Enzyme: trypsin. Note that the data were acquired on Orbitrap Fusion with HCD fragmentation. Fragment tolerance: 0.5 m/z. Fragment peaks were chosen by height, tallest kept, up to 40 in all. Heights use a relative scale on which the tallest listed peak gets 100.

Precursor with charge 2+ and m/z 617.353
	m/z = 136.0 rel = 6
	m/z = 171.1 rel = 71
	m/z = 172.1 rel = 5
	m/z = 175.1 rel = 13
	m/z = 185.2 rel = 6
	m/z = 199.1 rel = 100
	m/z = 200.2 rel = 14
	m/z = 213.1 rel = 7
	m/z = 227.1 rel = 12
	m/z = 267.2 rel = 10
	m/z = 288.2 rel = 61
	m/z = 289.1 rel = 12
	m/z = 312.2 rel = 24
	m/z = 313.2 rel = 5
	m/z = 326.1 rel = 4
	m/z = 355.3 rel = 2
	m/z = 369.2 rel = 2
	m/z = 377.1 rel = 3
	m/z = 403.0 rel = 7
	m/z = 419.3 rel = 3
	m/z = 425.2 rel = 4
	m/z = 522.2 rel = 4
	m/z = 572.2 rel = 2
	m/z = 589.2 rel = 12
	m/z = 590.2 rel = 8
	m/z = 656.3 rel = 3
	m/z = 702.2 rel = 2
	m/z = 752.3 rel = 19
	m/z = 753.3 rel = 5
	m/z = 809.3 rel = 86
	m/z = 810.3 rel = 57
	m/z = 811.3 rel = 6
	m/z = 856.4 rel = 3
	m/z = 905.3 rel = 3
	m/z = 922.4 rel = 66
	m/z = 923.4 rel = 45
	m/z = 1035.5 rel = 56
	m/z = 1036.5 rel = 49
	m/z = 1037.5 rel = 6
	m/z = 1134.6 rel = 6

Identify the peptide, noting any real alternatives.
VVILGYWDIR (99%)

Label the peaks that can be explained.
y1+ (175.1), y2+ (288.2), y3+ (403.0), y4+ (589.2), y5+ (752.3), y6+ (809.3), y7+ (922.4), y8+ (1035.5), y9+ (1134.6), b2+ (199.1), b3+ (312.2), b4+ (425.2), y4-NH3+ (572.2), y7-NH3+ (905.3), a2+ (171.1), imm(Y) (136.0), y5+ iso1 (753.3), y6+ iso1 (810.3), y7+ iso1 (923.4)